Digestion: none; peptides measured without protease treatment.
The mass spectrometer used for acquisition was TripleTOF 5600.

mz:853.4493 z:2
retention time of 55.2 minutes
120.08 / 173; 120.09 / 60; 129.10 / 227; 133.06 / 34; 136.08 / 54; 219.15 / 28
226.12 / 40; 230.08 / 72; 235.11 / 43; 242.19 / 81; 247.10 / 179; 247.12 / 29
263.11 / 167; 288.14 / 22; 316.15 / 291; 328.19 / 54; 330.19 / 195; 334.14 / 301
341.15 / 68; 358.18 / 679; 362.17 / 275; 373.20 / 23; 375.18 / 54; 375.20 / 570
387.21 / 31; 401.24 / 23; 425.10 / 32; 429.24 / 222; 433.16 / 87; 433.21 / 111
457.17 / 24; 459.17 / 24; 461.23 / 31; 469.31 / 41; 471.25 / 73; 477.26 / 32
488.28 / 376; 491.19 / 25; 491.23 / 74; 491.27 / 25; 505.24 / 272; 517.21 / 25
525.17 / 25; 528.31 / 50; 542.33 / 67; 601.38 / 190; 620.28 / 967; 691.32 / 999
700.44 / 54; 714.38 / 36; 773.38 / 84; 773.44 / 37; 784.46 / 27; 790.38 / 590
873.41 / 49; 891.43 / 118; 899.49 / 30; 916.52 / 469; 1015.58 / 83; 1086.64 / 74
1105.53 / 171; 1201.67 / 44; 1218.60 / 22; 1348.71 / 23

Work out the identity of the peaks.
133.06 (y1), 247.10 (y2), 375.20 (y3), 488.28 (y4), 601.38 (y5), 700.44 (y6), 916.52 (y8), 1015.58 (y9), 1086.64 (y10), 1201.67 (y11), 1348.71 (y12), 358.18 (b3), 505.24 (b4), 620.28 (b5), 691.32 (b6), 790.38 (b7), 891.43 (b8), 1105.53 (b10), 1218.60 (b11), 230.08 (y2-NH3), 471.25 (y4-NH3), 899.49 (y8-NH3), 341.15 (b3-NH3), 773.38 (b7-NH3), 873.41 (b8-H2O), 330.19 (a3), 477.26 (a4), 235.11 (internal FD-CO), 242.19 (internal IK), 263.11 (internal FD), 316.15 (internal VTD), 328.19 (internal DVI), 334.14 (internal FDA), 362.17 (internal VFD), 429.24 (internal TDVI), 433.21 (internal VFDA), 469.31 (internal IIKN), 120.08 (imm F)

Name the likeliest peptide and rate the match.
(pyro)-QFVFDAVTDVIIKNN (0.99)

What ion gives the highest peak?
m/z 691.32 is labelled b6, which refers to the first 6 residues (QFVFDA), charge 1+.

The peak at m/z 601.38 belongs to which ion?
At m/z 601.38: y5, corresponding to the last 5 residues (IIKNN), charge 1+.

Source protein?
Guanine nucleotide-binding protein G(i) subunit alpha-3 (GNAI3, P08754), residues 333 to 347 (shared; other genes: 2).

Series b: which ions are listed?
b3, b4, b5, b6, b7, b8, b10 and b11.